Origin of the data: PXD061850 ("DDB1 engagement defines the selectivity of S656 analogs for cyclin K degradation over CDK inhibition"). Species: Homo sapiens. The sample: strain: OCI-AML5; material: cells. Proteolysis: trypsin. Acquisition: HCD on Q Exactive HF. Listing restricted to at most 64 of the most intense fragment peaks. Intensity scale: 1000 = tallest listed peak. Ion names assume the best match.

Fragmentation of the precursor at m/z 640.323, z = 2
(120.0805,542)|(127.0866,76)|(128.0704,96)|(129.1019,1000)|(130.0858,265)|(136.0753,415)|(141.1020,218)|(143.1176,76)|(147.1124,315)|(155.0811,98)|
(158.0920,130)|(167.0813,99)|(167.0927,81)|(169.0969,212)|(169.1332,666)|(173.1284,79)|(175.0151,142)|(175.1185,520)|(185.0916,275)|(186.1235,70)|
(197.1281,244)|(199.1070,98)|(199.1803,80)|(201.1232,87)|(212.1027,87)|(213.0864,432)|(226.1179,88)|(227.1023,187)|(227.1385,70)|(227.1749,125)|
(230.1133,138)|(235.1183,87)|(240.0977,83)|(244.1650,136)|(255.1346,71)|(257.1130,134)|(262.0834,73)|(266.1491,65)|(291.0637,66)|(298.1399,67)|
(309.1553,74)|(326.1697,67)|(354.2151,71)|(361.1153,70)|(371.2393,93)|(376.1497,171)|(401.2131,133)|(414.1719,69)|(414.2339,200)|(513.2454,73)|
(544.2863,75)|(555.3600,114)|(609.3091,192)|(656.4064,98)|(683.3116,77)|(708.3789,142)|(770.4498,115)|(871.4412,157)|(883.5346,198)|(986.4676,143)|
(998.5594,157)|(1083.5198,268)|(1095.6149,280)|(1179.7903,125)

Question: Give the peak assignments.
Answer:
175.1185  y_1+
401.2131  y_3+
609.3091  y_5+
708.3789  y_6+
871.4412  y_7+
986.4676  y_8+
1083.5198  y_9+
197.1281  b_2+
158.0920  y_1-NH3+
169.1332  a_2+
376.1497  int(PDY)
683.3116  int(PDYVAH)
136.0753  Imm-Y

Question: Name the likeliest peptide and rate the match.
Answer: PVPDYVAHPER (confidence 99%)

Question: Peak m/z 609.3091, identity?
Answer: That peak, m/z 609.3091, is y_5+: the last 5 residues (AHPER), charge 1+.

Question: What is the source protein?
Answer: U5 small nuclear ribonucleoprotein TSSC4 (TSSC4, Q9Y5U2), residues 151 to 161.